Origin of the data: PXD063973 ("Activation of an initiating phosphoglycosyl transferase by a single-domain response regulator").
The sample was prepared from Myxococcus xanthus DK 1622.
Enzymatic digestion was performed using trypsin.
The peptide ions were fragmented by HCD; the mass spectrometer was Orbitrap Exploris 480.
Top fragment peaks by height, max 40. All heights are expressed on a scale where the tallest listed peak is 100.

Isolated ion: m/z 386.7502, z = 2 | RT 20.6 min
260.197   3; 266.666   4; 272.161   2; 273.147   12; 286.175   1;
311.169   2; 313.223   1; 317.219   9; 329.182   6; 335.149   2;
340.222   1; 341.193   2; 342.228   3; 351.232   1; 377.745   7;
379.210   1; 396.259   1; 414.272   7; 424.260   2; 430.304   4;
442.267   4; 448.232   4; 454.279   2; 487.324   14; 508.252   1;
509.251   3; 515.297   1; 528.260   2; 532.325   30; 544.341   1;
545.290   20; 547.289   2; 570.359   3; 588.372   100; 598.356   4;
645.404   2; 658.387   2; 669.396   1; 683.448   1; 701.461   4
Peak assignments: 260.197 -> y2; 272.161 -> internal-ITG; 286.175 -> b3; 317.219 -> y3; 329.182 -> internal-TGLG; 342.228 -> y7-H2O++; 351.232 -> y7++; 377.745 -> p-H2O++; 430.304 -> y4; 487.324 -> y5; 570.359 -> y6-H2O; 588.372 -> y6; 683.448 -> y7-H2O; 701.461 -> y7
Assignment: AITGLGLK
Confidence: very high
Mods: none
Molecular formula: C35H65N9O10
Precursor mass error: +0.5 ppm
Explained intensity: 58%
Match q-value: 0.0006
Source protein: Large ribosomal subunit protein bL12 (rplL, Q1D7U4)
Protein positions: 76-83
Species: Myxococcus xanthus
Neutral mass: 771.486 Da